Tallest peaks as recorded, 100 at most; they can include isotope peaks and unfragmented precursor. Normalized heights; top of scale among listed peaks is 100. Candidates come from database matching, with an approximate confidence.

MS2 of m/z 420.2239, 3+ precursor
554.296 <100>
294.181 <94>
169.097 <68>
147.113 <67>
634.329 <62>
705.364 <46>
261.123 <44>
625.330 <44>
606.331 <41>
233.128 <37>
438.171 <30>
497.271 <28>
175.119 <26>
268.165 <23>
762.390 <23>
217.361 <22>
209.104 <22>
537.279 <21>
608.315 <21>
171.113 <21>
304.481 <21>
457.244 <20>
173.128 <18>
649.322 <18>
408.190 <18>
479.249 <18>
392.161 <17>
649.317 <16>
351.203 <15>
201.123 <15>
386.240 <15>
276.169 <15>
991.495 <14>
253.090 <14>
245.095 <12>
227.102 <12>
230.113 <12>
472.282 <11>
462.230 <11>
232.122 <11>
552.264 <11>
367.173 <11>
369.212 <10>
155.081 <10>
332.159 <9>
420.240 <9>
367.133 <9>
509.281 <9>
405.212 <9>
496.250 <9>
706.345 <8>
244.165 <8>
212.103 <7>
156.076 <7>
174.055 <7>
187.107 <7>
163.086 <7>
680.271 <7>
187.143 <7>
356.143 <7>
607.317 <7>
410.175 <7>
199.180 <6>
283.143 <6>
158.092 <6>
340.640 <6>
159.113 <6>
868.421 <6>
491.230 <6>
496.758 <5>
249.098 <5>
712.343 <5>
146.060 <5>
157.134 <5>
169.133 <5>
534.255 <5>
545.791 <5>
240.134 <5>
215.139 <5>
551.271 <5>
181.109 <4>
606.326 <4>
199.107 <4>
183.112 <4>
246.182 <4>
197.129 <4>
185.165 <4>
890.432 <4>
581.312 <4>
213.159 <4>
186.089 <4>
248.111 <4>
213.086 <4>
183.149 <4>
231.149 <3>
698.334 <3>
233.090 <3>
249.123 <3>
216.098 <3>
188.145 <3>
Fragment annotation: y1+ 147.11; y2+ 294.18; y3+ 457.24; y4+ 554.30; y5+ 625.33; y6+ 762.39; y8+ 991.50; y8++ 496.25; y9++ 545.79; b2+ 169.10; b3+ 268.17; b4+ 369.21; b5+ 497.27; b6+ 634.33; b7+ 705.36; y2-H2O+ 276.17; b4-H2O+ 351.20; a6+ 606.33; int. AV 171.11; int. VT-CO 173.13; int. HA-CO 181.11; int. VT-H2O 183.11; int. VT 201.12; int. HA 209.10; int. TQ-H2O 212.10; int. TQ 230.11; int. PY-CO 233.13; int. PY 261.12; int. APY 332.16; int. TQH 367.17; int. PYF 408.19
First choice: PAVTQHAPYFK
Confidence: 99%
Lower-ranked matches: none found
Calculated monoisotopic mass: 1257.6506 Da
Mass error: -0.6 ppm
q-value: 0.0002
Protein match: Thioredoxin-dependent peroxide reductase, mitochondrial (PRDX3, P30048)
Species: Homo sapiens
Neutral mass: 1257.650 Da
Cleavage: one end was not made by the enzyme
Residues the ladder does not order: P1-A2

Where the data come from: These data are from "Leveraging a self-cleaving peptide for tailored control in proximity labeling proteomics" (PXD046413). The origin of the sample is Homo sapiens. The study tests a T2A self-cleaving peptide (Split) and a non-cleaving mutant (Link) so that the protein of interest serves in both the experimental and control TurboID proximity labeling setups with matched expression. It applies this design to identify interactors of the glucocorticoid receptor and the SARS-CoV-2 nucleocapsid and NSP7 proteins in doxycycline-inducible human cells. Sample conditions: material: cells; extract: streptavidin pull-down of biotinylated proteins. Digestion: trypsin. The instrument used was Q Exactive HF. Peaks come from MaxQuant's processed lists, in which most multiply charged fragments are given as 1+.